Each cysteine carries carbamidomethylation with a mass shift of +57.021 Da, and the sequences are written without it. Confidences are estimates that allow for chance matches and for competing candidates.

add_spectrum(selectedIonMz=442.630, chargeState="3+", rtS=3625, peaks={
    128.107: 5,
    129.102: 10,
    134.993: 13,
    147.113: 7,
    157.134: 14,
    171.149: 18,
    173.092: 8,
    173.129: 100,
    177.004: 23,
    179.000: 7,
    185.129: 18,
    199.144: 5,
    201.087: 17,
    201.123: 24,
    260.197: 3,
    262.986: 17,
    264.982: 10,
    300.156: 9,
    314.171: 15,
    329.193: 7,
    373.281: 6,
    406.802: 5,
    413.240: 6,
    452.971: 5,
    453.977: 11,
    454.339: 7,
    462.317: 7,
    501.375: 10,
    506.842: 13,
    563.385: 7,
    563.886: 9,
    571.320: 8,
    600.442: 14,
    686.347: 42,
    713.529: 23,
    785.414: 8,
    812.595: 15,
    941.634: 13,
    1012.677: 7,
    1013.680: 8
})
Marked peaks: y1 at 147.113; y2 at 260.197; y3 at 373.281; y4 at 501.375; y5 at 600.442; y6 at 713.529; y7 at 812.595; y7²⁺ at 406.802; y8 at 941.634; y9 at 1012.677; y9²⁺ at 506.842; y10²⁺ at 563.385; b2 at 201.123; y1-H2O at 129.102; y8-H2O²⁺ at 462.317; a2 at 173.129; int IA-CO at 157.134; int AE-CO at 173.092; int IA at 185.129; int AE at 201.087; int AEV at 300.156; int IAE at 314.171; int IAEV at 413.240; int LVKI at 454.339; y10²⁺+i at 563.886; y9+i at 1013.680
Interpretation: SLIAEVLVKILK (confidence 99%)
PTMs: none
Elemental formula: C63H116N14O16
Monoisotopic mass: 1324.8694 Da
Taxon: Homo sapiens
Observed mass: 1324.868 Da
Order not shown by the fragments: S1-L2

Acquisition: Sample species: Homo sapiens. Proteins were cut into peptides with trypsin. These are HCD spectra.